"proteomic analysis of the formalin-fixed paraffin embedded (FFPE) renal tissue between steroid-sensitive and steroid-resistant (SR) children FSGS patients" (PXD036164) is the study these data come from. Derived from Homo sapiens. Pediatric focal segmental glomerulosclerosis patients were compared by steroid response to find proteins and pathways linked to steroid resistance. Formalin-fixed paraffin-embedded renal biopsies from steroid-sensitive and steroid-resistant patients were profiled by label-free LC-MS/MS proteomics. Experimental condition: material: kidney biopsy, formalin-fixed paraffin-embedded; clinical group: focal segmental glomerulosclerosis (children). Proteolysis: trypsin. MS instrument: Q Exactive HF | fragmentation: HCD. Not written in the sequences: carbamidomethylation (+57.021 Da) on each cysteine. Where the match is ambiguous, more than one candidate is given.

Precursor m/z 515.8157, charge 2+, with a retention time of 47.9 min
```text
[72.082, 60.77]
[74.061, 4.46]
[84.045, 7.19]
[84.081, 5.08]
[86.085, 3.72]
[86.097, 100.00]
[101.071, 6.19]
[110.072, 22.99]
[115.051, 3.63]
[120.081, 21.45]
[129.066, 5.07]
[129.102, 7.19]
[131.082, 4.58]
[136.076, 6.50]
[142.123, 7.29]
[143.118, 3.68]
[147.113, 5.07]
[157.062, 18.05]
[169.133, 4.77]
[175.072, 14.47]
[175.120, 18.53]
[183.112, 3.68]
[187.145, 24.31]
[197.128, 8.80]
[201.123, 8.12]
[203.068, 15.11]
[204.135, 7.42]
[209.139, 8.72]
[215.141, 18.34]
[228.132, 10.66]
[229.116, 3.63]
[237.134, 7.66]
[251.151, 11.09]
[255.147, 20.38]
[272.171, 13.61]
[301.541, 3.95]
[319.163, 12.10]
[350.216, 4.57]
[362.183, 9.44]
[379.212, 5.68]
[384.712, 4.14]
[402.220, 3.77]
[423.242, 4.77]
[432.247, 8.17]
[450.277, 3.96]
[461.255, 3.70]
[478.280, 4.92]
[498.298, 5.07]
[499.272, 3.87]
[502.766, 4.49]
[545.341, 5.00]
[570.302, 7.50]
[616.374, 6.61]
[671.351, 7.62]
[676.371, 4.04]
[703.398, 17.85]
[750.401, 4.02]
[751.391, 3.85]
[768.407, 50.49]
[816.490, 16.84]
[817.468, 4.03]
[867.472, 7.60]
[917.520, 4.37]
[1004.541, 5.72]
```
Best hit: LTLSALLDGK
Confidence: fair, 65%
Other candidates: LTLSALIDGK [speculative, 35%]
Measured neutral mass: 1029.617 Da
Peak annotations under the best match:
mz,ion
147.11,y1
204.14,y2
319.16,y3
432.25,y4
616.37,y6
703.40,y7
816.49,y8
917.52,y9
215.14,b2
129.10,y1-H2O
197.13,b2-H2O
187.15,a2
74.06,immonium T
84.08,immonium K-NH3
86.10,immonium L/I
Probably co-isolated: SDVQIHVPTFTFR (3+), giving y1 175.12, b2 203.07, y4 570.30, y5 671.35, y6 768.41, y7 867.47, y8 1004.54